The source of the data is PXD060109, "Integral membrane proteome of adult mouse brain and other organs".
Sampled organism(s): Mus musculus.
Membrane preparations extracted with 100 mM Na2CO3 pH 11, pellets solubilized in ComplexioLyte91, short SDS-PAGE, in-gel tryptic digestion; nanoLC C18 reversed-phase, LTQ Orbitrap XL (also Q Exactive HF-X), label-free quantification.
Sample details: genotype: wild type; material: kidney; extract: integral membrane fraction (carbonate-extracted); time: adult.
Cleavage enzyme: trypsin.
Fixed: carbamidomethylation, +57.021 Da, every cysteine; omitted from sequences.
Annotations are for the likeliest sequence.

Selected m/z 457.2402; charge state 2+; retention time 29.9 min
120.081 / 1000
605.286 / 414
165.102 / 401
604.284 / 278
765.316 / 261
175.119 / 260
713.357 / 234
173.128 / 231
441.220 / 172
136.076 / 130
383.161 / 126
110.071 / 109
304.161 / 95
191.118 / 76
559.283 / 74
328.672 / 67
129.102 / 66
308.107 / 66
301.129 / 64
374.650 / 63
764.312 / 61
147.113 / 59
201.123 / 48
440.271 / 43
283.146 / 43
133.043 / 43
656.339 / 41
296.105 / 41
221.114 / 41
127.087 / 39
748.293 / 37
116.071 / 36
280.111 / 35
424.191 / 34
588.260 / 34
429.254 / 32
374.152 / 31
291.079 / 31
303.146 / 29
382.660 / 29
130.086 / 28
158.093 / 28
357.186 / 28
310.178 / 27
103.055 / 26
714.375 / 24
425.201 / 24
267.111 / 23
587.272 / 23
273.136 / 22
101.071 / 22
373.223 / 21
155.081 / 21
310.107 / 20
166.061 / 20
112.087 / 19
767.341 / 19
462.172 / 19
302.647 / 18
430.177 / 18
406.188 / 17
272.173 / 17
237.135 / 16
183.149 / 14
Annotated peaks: {"y1": 175.12, "y2": 272.17, "y3": 373.22, "y5": 559.28, "y6": 656.34, "y6 2+": 328.67, "y7": 713.36, "y7 2+": 357.19, "b2": 201.12, "y1-NH3": 158.09, "a2": 173.13, "immonium R-NH3": 112.09}
Likeliest peptide: TVGPGETPR
Match probability: 0.99
Calculated monoisotopic mass: 912.4665 Da
Bonds covered: 6 of 8
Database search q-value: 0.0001
Source protein: Transmembrane protein 245 (Tmem245, B1AZA5)
Position in protein: 26-34
Protein's organism: Mus musculus
Neutral mass: 912.466 Da